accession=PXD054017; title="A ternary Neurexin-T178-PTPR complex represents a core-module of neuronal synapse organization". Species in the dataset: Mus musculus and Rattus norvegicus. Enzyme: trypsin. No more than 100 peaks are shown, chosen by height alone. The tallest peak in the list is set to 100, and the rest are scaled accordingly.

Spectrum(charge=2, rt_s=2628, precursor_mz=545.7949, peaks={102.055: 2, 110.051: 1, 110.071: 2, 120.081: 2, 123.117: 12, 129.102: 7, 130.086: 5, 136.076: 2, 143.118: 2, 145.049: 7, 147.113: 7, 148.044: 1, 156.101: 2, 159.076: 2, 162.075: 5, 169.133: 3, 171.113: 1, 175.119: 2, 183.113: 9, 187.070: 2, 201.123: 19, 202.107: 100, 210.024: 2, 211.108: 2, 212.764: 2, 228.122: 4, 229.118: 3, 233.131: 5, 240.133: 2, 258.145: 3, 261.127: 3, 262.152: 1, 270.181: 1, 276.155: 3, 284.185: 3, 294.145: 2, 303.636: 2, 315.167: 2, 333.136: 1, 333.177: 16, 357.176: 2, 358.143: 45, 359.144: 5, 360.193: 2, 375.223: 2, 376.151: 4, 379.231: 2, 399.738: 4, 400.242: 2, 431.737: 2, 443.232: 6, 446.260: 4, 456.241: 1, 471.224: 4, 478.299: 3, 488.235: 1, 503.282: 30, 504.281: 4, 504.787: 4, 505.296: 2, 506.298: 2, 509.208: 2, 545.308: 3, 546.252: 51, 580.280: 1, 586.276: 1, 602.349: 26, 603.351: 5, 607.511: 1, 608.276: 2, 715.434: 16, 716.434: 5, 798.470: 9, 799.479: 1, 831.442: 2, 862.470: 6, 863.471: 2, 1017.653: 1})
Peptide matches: {"EVM[+15.9949]IVGIGEK": "99%"}
Elemental formula: C47H83N11O16S
Precursor mass error: +1.1 ppm
Backbone bonds with an ion: 8 of 9
Order not fixed by the main ion series: E1-V2
Peak annotations: 102.055 is a1; 129.102 is y1-H2O; 130.086 is y1-NH3; 143.118 is internal-GI-CO; 147.113 is y1; 159.076 is internal-GE-CO; 171.113 is internal-GI; 187.070 is internal-GE; 201.123 is a2; 211.108 is b2-H2O; 229.118 is b2; 233.131 is internal-M[+15.9949]I-CO; 258.145 is y2-H2O; 261.127 is internal-M[+15.9949]I; 270.181 is internal-IVG; 276.155 is y2; 315.167 is y3-H2O; 333.177 is y3; 357.176 is internal-GIGE; 358.143 is b3-H2O; 359.144 is b3-H2O isotope; 360.193 is internal-VM[+15.9949]I; 376.151 is b3; 399.738 is y8-CH4SO++; 400.242 is y8-CH4SO++ isotope; 431.737 is y8++; 446.260 is y4; 471.224 is b4-H2O; 503.282 is y5; 504.281 is y5 isotope; 602.349 is y6; 603.351 is y6 isotope; 715.434 is y7; 716.434 is y7 isotope; 798.470 is y8-CH4SO; 799.479 is y8-CH4SO isotope; 862.470 is y8; 863.471 is y8 isotope